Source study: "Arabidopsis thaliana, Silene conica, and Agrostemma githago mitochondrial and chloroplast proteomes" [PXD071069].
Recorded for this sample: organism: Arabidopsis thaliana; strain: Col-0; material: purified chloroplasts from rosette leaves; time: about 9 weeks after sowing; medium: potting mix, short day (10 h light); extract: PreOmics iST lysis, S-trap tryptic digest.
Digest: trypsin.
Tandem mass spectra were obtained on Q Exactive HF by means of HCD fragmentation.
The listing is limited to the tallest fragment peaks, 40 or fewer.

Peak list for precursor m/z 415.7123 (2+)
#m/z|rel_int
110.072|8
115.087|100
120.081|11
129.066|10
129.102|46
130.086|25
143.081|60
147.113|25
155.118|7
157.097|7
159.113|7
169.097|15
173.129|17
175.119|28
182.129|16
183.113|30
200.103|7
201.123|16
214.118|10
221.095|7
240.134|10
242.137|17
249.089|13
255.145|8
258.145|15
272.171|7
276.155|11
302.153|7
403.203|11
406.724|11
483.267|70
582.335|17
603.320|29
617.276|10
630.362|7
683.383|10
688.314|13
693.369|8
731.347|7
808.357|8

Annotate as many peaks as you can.
175.12 = y(1)+ | 272.17 = y(2)+ | 483.27 = y(4)+ | 242.14 = y(4)++ | 582.34 = y(5)+ | 683.38 = y(6)+ | 249.09 = b(2)+ | 255.15 = y(2)-NH3+ | 221.10 = a(2)+

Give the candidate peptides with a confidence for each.
#1 M[Oxidation]TVPNPR: firm, 99%

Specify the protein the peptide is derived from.
UDP-sulfoquinovose synthase, chloroplastic (SQD1, O48917, Arabidopsis thaliana), residues 404 to 410; it is shared, with other genes numbering 2.

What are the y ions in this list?
y1, y2, y4, y5 and y6.